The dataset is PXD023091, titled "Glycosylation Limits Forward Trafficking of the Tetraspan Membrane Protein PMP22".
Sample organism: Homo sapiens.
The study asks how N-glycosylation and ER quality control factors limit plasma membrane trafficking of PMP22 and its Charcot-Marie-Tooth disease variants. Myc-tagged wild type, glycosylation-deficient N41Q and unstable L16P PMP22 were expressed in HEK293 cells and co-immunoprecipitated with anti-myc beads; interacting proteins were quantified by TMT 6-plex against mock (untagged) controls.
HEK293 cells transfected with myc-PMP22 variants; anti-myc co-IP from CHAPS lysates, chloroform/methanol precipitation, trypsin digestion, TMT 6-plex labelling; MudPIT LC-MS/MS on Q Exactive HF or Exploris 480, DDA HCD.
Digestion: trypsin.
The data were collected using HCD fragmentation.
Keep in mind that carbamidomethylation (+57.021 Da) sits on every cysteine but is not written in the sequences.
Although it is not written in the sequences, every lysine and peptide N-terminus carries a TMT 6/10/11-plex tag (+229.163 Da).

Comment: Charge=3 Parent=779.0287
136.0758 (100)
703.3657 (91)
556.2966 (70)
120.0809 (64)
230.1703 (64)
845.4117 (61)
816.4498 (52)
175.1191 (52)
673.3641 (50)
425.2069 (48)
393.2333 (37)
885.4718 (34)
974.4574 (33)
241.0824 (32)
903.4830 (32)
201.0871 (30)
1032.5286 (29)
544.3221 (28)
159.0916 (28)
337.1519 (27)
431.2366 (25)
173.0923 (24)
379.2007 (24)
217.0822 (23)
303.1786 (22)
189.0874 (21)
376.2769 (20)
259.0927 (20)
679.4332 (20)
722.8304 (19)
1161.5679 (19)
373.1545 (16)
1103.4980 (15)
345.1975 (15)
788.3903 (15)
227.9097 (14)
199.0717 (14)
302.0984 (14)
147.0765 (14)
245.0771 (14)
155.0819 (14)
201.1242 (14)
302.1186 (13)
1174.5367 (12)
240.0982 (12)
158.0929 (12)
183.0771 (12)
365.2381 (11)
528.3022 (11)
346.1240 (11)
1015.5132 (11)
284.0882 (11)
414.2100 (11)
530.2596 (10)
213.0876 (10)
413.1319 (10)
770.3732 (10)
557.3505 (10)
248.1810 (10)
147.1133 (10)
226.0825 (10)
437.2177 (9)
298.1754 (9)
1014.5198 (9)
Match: YYFLSEEAEEGDELQQR 90%
Monoisotopic mass: 2334.0855 Da
Precursor error: -9.1 ppm
Matched intensity: 76%
Cleavages seen: 16 of 16
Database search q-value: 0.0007
From protein: Protein Hook homolog 2 (HOOK2, Q96ED9)
Location: 177-193
Measured neutral mass: 2334.064 Da
Order taken from the database: none
Assignments: immonium F = 120.0809, immonium Y = 136.0758, y1-NH3 = 158.0929, int. EA-CO = 173.0923, y1 = 175.1191, int. EA-H2O = 183.0771, int. SE-CO = 189.0874, int. SE-H2O = 199.0717, int. EA = 201.0871, int. LS = 201.1242, int. SE = 217.0822, cleaved tag = 230.1703, int. EE-H2O = 241.0824, int. DE = 245.0771, int. EE = 259.0927, int. EGD-H2O = 284.0882, int. EGD = 302.0984, y2 = 303.1786, int. SEE = 346.1240, a1 = 365.2381, b1 = 393.2333, y3-NH3 = 414.2100, y3 = 431.2366, a2 = 528.3022, y4 = 544.3221, b2 = 556.2966, y5 = 673.3641, b3 = 703.3657, y6-H2O = 770.3732, y6 = 788.3903, b4 = 816.4498, y7 = 845.4117, b5-H2O = 885.4718, b5 = 903.4830, y8 = 974.4574, b6-H2O = 1014.5198, b6 = 1032.5286, y9 = 1103.4980, b7 = 1161.5679, y10 = 1174.5367